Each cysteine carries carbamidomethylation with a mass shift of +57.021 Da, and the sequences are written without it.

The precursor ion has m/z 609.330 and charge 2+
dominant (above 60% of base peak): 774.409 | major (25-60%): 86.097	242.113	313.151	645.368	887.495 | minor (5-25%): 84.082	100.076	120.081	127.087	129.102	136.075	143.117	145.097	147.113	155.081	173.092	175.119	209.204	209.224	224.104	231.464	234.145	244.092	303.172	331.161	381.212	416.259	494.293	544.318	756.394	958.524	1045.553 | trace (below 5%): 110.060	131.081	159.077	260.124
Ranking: {"ATSAIETQLQR": "99%"}
Mods: none | Molecular formula: C50H88N16O19 | Monoisotopic mass: 1216.6412 Da | Intensity explained: 78% | Cleavages seen: 9 of 10 | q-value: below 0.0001 | Observed mass: 1216.645 Da | Order not fixed by the main ion series: A1-T2
Peak assignments: 175.119 is y1, 303.172 is y2, 416.259 is y3, 544.318 is y4, 645.368 is y5, 774.409 is y6, 887.495 is y7, 958.524 is y8, 1045.553 is y9, 173.092 is b2, 260.124 is b3, 331.161 is b4, 756.394 is y6-18, 155.081 is b2-18, 242.113 is b3-18, 313.151 is b4-18, 145.097 is a2, 131.081 is internal SA-28, 159.077 is internal SA, 86.097 is immonium L/I

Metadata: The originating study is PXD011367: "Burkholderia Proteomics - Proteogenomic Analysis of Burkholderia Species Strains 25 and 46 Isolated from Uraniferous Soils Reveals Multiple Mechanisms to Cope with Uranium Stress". The sample was prepared from Burkholderia sp. H5.7(2011). The sample: strain: SRS-46; genome: SAMN08567954; material: cells; treatment: uranyl nitrate; dose: 1000 µM uranium; time: 1 day; medium: 4 M medium with 0.04% yeast extract. Peptides were generated by digestion with trypsin. Source instrument: Q Exactive.